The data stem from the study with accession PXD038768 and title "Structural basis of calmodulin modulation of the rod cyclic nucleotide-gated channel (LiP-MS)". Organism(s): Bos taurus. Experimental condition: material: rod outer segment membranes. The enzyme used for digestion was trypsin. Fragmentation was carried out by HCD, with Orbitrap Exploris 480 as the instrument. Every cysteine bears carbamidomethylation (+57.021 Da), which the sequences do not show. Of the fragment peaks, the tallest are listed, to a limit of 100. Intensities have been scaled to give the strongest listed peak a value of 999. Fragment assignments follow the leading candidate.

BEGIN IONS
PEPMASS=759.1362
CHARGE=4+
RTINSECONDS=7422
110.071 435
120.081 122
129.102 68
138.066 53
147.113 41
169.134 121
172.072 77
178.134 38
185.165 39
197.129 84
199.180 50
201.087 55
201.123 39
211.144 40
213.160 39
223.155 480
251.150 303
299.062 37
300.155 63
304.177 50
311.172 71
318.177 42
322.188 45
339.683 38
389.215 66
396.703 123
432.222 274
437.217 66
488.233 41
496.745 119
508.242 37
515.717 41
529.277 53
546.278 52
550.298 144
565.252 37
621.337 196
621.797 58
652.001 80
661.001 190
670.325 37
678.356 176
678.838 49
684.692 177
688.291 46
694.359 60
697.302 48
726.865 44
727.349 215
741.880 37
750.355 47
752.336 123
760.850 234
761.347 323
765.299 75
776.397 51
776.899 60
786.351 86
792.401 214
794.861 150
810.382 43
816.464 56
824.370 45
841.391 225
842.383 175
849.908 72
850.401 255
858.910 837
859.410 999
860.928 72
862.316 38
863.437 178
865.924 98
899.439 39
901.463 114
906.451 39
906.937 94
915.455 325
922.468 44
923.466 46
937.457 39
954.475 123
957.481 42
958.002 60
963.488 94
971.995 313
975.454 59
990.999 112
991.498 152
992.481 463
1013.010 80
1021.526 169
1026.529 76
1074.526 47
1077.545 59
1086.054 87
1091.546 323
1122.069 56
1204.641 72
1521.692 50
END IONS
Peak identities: no ion series assigned
Candidates: none found